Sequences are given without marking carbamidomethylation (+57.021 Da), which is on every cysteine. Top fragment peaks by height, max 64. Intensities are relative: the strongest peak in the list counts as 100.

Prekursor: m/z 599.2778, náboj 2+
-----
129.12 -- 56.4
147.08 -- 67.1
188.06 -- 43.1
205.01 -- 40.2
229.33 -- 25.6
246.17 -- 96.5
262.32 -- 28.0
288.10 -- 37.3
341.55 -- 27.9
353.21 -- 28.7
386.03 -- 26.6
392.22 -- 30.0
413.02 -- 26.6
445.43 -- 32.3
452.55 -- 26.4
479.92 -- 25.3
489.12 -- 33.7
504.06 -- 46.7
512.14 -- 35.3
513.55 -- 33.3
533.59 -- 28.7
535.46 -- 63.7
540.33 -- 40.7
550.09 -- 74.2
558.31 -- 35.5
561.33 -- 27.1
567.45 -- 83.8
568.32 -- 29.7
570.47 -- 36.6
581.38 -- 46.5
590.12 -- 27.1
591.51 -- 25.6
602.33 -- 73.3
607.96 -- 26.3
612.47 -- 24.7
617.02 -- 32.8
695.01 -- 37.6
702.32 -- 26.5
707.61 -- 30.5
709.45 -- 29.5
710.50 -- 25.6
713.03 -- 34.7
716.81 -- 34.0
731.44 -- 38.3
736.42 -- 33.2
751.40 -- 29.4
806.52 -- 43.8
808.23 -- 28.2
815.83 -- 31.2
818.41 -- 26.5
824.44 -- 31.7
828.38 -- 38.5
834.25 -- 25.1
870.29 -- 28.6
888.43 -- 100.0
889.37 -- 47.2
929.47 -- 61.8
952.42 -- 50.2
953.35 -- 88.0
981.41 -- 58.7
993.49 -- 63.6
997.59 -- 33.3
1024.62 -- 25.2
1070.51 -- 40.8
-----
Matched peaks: y_1-H2O (129.12), y_1 (147.08), b_2 (205.01), y_2 (246.17), parent-H2O(2+) (590.12), y_5 (602.33), y_6 (731.44), b_8 (952.42), y_8 (993.49)
Putative IDs:
#1 GM(ox)M(ox)DELKDVK (confident, 99%)
Formula: C48H84N12O19S2 | Precursor error: -0.6 ppm | Bonds covered: 5 of 9 | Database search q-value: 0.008 | Neutral mass: 1196.541 Da

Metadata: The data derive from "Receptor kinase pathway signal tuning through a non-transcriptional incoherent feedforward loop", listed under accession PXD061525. Organism of origin: Arabidopsis thaliana. The sample: treatment: CLE45 peptide; material: roots; dose: 20 nM; time: 3 h treatment; extract: anti-GFP immunoprecipitate, gel lane 15-250 kDa. Proteolysis: trypsin. Tandem mass spectra were obtained on Orbitrap Fusion. Low-resolution MS/MS; allow 0.5 m/z on fragment masses.